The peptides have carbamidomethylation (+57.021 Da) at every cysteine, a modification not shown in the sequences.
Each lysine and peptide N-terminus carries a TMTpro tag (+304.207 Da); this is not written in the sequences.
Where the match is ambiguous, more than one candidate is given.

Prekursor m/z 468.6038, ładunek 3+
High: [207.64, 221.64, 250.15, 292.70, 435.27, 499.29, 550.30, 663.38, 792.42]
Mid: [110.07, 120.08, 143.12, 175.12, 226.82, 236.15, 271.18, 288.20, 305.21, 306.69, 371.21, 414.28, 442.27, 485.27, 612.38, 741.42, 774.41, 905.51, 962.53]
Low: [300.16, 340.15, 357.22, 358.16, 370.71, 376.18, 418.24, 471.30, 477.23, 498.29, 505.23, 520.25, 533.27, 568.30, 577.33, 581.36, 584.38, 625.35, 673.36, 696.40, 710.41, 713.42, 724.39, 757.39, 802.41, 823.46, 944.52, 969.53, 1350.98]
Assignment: HGIEIDFIR
Estimated confidence: 99%
Modified residues: only the fixed ones
Elemental formula: C58[13C]7H103N15[15N]2O17
Monoisotopic mass: 1402.7893 Da
Precursor mass error: +0.2 ppm
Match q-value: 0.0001
Order taken from the database: none
Ions assigned: 110.07: H immonium | 120.08: F immonium | 175.12: y1 | 221.64: b1^2 | 250.15: b2^2 | 271.18: y2-NH3 | 288.20: y2 | 300.16: internal GIE | 305.21: whole tag | 306.69: b3^2 | 340.15: internal EID-H2O | 358.16: internal EID | 371.21: b4^2 | 376.18: internal IDF | 414.28: a1 | 418.24: y3-NH3 | 435.27: y3 | 442.27: b1 | 471.30: a2 | 485.27: b6^2 | 499.29: b2 | 505.23: internal EIDF | 533.27: y4-NH3 | 550.30: y4 | 584.38: a3 | 612.38: b3 | 663.38: y5 | 741.42: b4 | 774.41: y6-H2O | 792.42: y6 | 905.51: y7 | 944.52: y8-H2O | 962.53: y8 | 969.53: b6

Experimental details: For digestion, trypsin was used. Note that the instrument was Orbitrap Fusion Lumos.